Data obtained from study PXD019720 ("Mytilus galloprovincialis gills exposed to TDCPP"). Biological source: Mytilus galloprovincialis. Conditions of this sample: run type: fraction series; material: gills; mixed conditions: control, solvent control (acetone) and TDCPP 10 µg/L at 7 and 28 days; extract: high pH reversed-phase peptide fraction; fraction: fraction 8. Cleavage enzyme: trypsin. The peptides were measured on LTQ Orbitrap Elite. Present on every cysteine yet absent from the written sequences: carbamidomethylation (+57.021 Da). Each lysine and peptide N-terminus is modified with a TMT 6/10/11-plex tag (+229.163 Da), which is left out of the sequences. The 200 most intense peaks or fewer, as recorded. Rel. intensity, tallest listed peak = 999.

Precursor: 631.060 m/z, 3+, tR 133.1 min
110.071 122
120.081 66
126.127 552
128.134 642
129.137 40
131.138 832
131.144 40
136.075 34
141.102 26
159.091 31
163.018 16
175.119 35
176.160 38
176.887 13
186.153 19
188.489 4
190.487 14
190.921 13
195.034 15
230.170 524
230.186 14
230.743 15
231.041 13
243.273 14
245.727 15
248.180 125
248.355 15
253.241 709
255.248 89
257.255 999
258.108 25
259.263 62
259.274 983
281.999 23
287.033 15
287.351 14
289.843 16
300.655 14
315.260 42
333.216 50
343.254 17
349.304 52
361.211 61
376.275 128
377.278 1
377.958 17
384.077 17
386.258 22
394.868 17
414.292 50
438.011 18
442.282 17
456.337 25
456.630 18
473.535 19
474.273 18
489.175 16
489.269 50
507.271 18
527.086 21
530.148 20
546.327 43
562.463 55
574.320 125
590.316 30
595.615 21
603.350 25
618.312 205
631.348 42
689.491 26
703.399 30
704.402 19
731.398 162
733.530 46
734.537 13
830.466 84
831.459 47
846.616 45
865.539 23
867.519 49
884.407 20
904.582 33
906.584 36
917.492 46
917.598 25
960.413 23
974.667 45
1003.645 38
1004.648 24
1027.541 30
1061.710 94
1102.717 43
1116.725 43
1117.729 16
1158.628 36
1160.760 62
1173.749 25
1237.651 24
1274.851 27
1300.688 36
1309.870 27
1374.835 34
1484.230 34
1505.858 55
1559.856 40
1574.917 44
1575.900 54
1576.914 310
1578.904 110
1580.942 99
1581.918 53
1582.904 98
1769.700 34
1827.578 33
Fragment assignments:
* 376.275 = y_1
* 733.530 = y_2
* 846.616 = y_3
* 974.667 = y_4
* 1061.710 = y_5
* 1160.760 = y_6
* 361.211 = b_1
* 489.269 = b_2
* 618.312 = b_3
* 731.398 = b_4
* 830.466 = b_5
* 917.492 = b_6
* 1158.628 = b_8
* 1027.541 = b_7-H2O
* 333.216 = a_1
* 590.316 = a_3
* 703.399 = a_4
* 230.170 = cleaved tag
* 126.127 = reporter
* 128.134 = reporter
* 129.137 = reporter
* 131.138 = reporter
* 131.144 = reporter
* 377.278 = y_1 iso1
* 704.402 = a_4 iso1
* 734.537 = y_2 iso1
Proposed peptide: MQEIVSQLKK, very high
Formula: C76[13C]12H154N17[15N]3O22S; Monoisotopic mass: 1890.1581 Da; Explained intensity: 40%; Bond coverage: 9 of 9; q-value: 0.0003; Protein's organism: Mytilus galloprovincialis; Precursor neutral mass: 1890.158 Da; Residues the ladder does not order: none